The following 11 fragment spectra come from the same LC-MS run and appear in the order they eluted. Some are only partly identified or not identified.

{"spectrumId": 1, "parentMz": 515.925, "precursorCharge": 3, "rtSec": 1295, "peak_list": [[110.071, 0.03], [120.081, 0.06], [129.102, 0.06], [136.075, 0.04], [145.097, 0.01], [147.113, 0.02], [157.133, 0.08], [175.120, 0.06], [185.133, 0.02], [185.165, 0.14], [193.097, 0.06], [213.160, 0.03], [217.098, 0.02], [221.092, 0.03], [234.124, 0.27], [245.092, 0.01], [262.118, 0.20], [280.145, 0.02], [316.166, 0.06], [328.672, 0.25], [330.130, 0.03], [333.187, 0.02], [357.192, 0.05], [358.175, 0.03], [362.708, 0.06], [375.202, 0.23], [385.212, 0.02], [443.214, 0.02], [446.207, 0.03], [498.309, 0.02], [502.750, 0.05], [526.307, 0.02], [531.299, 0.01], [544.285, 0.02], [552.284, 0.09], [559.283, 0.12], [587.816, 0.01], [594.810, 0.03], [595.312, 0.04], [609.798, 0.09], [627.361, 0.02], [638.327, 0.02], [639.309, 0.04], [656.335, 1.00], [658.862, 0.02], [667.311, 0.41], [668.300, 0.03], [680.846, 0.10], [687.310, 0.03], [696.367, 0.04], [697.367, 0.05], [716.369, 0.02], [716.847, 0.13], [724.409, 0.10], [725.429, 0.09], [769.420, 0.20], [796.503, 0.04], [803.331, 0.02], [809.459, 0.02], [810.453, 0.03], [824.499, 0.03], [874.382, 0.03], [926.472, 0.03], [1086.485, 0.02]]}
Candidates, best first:
1) LVDDVLAC(pam)DEARR 0.40
Peaks accounted for:
175.120 y1+
531.299 y4+
446.207 y7++
502.750 y8++
552.284 y9++
609.798 y10++
667.311 y11++
716.847 y12++
213.160 b2+
443.214 b4+
874.382 y7-NH3+
185.165 a2+
330.130 internal VDD

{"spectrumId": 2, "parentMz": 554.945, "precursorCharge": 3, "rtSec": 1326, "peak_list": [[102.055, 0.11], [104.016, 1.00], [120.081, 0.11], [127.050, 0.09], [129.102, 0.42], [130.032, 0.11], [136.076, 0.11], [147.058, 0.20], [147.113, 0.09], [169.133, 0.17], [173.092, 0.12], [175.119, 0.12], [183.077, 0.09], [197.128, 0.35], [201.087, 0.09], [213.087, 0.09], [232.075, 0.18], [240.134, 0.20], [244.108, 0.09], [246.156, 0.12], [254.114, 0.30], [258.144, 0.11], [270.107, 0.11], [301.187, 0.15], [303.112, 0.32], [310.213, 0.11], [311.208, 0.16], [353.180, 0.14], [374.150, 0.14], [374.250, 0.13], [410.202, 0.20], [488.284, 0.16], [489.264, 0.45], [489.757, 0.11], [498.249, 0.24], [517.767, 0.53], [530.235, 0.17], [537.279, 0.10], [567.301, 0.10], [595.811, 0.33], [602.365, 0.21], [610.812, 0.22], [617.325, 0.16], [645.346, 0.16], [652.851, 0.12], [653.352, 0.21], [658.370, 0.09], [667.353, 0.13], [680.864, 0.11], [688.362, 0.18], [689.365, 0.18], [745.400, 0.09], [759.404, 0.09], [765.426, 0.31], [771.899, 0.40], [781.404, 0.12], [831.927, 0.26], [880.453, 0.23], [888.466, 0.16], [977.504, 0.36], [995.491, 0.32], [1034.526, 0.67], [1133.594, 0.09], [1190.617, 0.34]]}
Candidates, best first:
1) C(pam)GAAVGVGPDYLDRAK 0.70
Peaks accounted for:
147.113 y1+
374.250 y3+
602.365 y5+
765.426 y6+
880.453 y7+
977.504 y8+
1034.526 y9+
517.767 y9++
1133.594 y10+
567.301 y10++
1190.617 y11+
595.811 y11++
645.346 y12++
680.864 y13++
232.075 b2+
303.112 b3+
374.150 b4+
530.235 b6+
129.102 y1-H2O+
147.058 a1+
213.087 internal PD
270.107 internal GPD
136.076 immonium Y

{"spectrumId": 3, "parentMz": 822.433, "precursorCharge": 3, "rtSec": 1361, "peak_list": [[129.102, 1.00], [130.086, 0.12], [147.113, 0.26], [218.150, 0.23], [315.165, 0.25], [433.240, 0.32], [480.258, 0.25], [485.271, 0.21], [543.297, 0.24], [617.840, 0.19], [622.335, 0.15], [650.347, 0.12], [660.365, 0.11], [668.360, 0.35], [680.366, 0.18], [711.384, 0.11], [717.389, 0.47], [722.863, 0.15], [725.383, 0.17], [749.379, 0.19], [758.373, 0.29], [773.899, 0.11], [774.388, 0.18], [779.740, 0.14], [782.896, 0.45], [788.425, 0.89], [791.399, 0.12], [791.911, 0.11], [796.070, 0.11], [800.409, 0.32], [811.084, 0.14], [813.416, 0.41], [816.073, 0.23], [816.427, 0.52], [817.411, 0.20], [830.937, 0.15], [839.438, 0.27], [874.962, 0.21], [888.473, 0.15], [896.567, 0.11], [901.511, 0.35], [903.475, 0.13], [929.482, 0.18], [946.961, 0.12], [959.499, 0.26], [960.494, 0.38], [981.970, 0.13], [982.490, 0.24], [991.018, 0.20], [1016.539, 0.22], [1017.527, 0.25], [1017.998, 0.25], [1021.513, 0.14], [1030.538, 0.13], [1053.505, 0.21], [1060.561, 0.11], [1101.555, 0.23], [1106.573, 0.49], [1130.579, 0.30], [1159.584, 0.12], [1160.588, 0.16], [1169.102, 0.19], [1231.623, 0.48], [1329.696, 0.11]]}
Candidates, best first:
1) KGEGIHH(ox)IAFKTNDIAGNISQAK 0.65
2) KGEGIH(ox)HIAFKTNDIAGNISQAK 0.10
Peaks accounted for under the best match:
147.113 y1+
218.150 y2+
433.240 y4+
660.365 y6+
717.389 y7+
788.425 y8+
901.511 y9+
1016.539 y10+
1130.579 y11+
1231.623 y12+
680.366 y13++
991.018 y18++
1169.102 y22++
779.740 y22+++
315.165 b3+
485.271 b5+
622.335 b6+
888.473 b8+
959.499 b9+
480.258 b9++
1106.573 b10+
617.840 b11++
668.360 b12++
725.383 b13++
782.896 b14++
839.438 b15++
874.962 b16++
903.475 b17++
960.494 b18++
1060.561 b20++
129.102 y1-H2O+
130.086 y1-NH3+
982.490 y18-NH3++
1160.588 y22-NH3++
773.899 b14-H2O++
774.388 b14-NH3++
830.937 b15-NH3++
816.427 parent-H2O+++

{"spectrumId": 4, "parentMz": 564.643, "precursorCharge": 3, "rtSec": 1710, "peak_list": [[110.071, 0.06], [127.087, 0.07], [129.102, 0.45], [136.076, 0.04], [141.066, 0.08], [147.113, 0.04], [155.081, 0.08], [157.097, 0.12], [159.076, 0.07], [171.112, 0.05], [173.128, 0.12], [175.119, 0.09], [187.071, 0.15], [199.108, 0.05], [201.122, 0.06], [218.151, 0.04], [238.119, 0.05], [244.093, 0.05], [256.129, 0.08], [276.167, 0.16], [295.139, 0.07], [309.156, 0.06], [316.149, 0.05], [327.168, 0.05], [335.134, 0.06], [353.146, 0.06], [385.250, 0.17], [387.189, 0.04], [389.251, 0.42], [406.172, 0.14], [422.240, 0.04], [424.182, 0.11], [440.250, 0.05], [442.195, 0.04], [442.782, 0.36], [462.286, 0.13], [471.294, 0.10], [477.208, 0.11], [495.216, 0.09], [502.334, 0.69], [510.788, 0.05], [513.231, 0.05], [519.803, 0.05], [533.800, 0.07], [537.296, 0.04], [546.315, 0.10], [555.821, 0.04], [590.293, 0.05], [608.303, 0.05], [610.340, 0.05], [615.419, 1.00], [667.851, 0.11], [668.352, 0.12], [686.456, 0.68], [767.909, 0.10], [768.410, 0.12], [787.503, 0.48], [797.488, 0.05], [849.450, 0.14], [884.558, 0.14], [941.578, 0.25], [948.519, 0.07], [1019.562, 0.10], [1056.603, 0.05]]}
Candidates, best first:
1) GVSLDSLAVGEKSMVAK at M+1 0.90
Chemical formula: C72H127N19O25S
Calculated monoisotopic mass: 1689.8971 Da
Peaks accounted for:
147.113 y1+
218.151 y2+
849.450 y8+
948.519 y9+
1019.562 y10+
610.340 y12++
667.851 y13++
767.909 y15++
157.097 b2+
201.122 y2-NH3+
129.102 a2+
668.352 y13++ isotope
768.410 y15++ isotope

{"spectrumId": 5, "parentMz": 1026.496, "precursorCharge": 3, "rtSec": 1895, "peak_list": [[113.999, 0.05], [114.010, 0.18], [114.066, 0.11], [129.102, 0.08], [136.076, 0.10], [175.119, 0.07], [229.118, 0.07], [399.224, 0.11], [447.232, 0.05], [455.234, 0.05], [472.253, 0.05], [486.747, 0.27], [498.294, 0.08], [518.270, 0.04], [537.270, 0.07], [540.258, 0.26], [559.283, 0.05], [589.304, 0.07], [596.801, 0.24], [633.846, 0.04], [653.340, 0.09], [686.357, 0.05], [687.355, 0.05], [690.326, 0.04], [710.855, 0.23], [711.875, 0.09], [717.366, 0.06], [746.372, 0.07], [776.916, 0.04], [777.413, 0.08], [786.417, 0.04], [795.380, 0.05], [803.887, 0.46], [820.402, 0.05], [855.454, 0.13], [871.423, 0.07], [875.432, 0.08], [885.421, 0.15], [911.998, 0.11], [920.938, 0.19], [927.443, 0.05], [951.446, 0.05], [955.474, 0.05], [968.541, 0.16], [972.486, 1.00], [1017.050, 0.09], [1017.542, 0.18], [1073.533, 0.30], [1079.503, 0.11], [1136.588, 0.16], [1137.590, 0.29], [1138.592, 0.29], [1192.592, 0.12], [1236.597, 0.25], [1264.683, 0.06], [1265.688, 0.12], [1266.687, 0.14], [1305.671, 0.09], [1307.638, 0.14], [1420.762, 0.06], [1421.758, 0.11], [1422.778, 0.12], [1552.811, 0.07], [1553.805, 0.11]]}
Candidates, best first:
1) AFVHLHDMQLIDADYAYTPGTQAASNAR at M+1 0.99
Chemical formula: C135H202N38O43S
Calculated monoisotopic mass: 3075.4509 Da
Peaks accounted for:
175.119 y1+
447.232 y4+
518.270 y5+
589.304 y6+
717.366 y7+
875.432 y9+
972.486 y10+
486.747 y10++
1073.533 y11+
537.270 y11++
1236.597 y12+
1307.638 y13+
820.402 b7+
951.446 b8+
1079.503 b9+
540.258 b9++
1192.592 b10+
596.801 b10++
1305.671 b11+
653.340 b11++
710.855 b12++
746.372 b13++
803.887 b14++
885.421 b15++
920.938 b16++
795.380 b14-NH3++
229.118 internal ID
136.076 immonium Y

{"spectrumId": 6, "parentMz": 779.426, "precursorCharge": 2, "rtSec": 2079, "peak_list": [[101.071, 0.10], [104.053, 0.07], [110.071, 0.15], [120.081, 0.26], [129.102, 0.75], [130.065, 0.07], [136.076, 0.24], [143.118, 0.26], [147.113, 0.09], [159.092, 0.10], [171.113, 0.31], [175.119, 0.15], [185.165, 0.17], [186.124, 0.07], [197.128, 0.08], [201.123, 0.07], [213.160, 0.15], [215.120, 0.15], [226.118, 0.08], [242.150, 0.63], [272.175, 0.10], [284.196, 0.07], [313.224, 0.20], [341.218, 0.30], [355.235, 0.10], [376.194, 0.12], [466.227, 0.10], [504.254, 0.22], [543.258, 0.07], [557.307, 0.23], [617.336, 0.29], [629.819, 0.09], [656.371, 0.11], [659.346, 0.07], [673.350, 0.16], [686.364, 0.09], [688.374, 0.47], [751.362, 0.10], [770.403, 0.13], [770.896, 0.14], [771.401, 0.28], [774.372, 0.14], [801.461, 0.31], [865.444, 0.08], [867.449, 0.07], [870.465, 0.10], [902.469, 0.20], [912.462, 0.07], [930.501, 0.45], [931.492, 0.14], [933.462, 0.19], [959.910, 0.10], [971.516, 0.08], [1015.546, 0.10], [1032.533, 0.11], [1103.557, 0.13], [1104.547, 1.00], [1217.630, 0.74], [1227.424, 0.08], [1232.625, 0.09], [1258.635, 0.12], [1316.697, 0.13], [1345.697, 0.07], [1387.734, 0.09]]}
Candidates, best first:
1) AVAVLC(pam)ELALQNSR 0.75
Peaks accounted for:
175.119 y1+
376.194 y3+
504.254 y4+
617.336 y5+
688.374 y6+
801.461 y7+
930.501 y8+
1104.547 y9+
1217.630 y10+
1316.697 y11+
1387.734 y12+
171.113 b2+
242.150 b3+
341.218 b4+
143.118 a2+
313.224 a4+
185.165 internal VL-CO
213.160 internal VL
284.196 internal AVL
101.071 immonium Q

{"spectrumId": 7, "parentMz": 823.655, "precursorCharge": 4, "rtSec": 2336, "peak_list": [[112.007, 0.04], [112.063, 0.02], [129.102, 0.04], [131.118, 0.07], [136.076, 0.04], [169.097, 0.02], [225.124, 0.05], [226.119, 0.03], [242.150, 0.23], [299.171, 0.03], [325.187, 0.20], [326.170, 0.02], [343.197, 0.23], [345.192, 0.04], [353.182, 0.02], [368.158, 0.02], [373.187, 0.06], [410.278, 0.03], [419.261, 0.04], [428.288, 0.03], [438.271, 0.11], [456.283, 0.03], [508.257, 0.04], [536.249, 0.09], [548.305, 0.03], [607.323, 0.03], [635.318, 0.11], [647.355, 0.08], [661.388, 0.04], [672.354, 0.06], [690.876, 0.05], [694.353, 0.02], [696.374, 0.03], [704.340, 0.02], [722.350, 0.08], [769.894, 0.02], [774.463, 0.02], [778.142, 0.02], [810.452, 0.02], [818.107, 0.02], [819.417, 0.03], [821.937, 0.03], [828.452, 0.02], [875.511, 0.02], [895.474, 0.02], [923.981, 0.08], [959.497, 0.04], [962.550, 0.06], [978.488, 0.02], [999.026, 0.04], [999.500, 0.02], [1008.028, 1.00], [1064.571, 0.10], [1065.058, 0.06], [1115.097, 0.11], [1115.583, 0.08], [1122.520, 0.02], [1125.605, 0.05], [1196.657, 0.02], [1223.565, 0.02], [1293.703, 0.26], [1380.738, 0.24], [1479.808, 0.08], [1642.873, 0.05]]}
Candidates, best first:
1) SPKTEVIDGVEHFVVSC(pam)GITSDSHPFFTGK 0.35
Peaks accounted for:
696.374 y6+
1122.520 y10+
1223.565 y11+
769.894 b14++
819.417 b15++
978.488 b18++
129.102 y1-H2O+

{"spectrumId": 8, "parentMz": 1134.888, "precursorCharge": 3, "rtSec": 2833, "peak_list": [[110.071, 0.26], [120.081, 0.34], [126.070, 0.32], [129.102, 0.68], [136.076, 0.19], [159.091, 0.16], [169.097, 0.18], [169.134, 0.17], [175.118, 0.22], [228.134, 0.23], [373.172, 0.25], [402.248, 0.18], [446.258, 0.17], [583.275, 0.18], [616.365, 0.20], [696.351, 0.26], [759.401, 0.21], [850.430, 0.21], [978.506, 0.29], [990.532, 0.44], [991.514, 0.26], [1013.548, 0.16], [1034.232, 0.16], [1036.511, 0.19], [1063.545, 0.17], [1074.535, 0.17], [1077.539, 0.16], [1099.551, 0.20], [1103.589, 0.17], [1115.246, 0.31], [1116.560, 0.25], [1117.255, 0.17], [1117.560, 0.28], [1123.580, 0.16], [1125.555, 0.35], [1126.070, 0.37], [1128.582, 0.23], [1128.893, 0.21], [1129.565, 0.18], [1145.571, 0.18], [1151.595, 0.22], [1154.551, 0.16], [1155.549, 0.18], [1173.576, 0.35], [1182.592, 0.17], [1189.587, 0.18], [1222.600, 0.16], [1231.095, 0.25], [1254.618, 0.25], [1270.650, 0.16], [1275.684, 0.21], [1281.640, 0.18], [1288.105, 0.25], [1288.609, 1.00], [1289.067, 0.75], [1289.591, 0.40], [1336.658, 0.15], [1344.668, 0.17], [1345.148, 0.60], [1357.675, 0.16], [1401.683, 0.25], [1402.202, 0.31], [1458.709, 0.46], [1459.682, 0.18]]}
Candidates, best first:
1) GVDTLNLIDDFQDGNWWHTSKDN(deam)IGILGEK at M+1 0.60
Peaks accounted for:
446.258 y4+
616.365 y6+
1275.684 y12+
978.506 y17++
1173.576 y20++
1231.095 y21++
1288.609 y22++
1345.148 y23++
1401.683 y24++
1458.709 y25++
373.172 b4+
583.275 b6-NH3+
696.351 b7-NH3+
129.102 a2+
1128.893 parent-NH3+++
110.071 immonium H
120.081 immonium F
159.091 immonium W

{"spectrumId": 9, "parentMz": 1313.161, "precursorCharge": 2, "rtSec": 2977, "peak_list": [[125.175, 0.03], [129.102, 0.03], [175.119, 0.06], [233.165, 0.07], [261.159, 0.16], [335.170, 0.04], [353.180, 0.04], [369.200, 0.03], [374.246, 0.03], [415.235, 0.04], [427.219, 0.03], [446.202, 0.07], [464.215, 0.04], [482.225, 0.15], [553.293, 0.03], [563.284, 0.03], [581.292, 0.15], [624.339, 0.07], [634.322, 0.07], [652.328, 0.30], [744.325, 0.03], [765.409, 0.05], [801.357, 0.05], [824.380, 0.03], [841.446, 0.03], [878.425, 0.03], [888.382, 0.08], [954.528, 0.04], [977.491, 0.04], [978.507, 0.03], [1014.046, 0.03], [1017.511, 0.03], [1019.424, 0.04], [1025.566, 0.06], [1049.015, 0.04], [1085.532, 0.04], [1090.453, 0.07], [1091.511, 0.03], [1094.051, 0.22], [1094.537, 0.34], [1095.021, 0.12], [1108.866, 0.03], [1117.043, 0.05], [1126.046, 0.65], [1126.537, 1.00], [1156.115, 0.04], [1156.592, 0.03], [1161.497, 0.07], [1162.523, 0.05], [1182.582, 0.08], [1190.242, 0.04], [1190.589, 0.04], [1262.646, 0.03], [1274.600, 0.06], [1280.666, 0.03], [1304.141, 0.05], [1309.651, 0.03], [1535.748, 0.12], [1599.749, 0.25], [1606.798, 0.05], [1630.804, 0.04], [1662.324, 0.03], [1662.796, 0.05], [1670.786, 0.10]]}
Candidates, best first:
1) LFIPGPTEVAPEVLAAMSGPMM(ox)GHR at M+1 0.50
2) LFIPGPTEVAPEVLAAMSGPM(ox)MGHR at M+1 0.45
Peaks accounted for under the best match:
175.119 y1+
369.200 y3+
744.325 y6+
801.357 y7+
888.382 y8+
1019.424 y9+
1090.453 y10+
1161.497 y11+
1274.600 y12+
1599.749 y15+
1670.786 y16+
1049.015 y20++
1126.046 y22++
1182.582 y23++
261.159 b2+
374.246 b3+
954.528 b9+
1025.566 b10+
824.380 y8-CH4SO+
1309.651 y13-CH4SO+
1535.748 y15-CH4SO+
1117.043 y22-H2O++
233.165 a2+
1280.666 parent-CH4SO++
1304.141 parent-NH3++
353.180 internal PGPT
415.235 internal FIPG
427.219 internal PTEV
482.225 internal PGPTE
581.292 internal PGPTEV

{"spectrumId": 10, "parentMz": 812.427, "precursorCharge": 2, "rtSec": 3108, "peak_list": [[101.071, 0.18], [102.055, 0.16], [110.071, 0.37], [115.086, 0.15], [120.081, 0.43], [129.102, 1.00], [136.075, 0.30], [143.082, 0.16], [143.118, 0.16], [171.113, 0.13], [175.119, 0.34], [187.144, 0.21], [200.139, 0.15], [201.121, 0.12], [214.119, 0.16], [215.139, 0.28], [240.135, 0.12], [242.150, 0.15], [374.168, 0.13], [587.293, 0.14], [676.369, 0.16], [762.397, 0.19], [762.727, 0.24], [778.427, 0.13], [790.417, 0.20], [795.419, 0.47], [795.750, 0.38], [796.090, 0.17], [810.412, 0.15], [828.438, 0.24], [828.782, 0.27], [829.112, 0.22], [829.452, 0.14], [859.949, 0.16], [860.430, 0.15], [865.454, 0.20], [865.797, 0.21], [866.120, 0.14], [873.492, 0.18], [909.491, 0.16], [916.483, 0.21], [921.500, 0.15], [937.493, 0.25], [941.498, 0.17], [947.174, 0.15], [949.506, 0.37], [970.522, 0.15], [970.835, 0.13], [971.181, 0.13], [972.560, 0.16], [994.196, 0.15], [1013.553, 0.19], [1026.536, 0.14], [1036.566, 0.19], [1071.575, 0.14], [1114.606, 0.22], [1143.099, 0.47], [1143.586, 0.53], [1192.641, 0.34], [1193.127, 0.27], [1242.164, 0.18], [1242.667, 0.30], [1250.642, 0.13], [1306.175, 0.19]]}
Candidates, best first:
1) GMLADVVFQLM(ox)GGLR at M+1 0.40
Peaks accounted for:
175.119 y1+
790.417 y7+
937.493 y8+
1036.566 y9+
1250.642 y11+
587.293 b6+
873.492 y8-CH4SO+
972.560 y9-CH4SO+
101.071 immonium Q
120.081 immonium F

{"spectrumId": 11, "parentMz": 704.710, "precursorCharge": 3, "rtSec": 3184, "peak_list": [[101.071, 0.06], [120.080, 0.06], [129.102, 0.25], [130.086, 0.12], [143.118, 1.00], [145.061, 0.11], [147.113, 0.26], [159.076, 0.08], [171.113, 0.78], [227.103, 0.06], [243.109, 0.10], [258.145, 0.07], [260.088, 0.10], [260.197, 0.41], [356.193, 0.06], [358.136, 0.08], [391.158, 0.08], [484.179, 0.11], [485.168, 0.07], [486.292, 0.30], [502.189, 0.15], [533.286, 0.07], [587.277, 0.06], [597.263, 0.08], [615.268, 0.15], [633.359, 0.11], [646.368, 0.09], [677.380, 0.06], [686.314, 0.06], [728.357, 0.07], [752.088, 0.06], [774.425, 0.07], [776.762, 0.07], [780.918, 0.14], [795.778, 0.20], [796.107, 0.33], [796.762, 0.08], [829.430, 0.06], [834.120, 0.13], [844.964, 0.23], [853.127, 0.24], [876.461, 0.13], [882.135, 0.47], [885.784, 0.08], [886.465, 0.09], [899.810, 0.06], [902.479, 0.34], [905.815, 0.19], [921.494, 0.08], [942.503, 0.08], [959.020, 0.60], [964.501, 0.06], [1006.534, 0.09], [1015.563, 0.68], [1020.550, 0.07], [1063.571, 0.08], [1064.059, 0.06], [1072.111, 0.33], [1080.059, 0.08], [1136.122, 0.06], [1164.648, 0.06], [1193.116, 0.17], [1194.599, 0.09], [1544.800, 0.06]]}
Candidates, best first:
1) VPYKGM(ox)LADVVFQLMGGLR at M+2 0.85
Chemical formula: C96H156N24O25S2
Calculated monoisotopic mass: 2109.1115 Da
Peaks accounted for:
533.286 y5+
646.368 y6+
774.425 y7+
921.494 y8+
876.461 b8+
101.071 immonium Q
120.080 immonium F

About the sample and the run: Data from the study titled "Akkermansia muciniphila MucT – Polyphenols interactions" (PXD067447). Biological source: Akkermansia muciniphila ATCC BAA-835. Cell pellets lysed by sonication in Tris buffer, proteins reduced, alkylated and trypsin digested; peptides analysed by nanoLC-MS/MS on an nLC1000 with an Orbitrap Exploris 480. Recorded for this sample: strain: MucT (ATCC BAA-835); material: cells; medium: basal medium; treatment: vehicle control; time: 21 h. Proteolysis was carried out with trypsin. The spectra come from Orbitrap Exploris 480, and fragmentation was by HCD.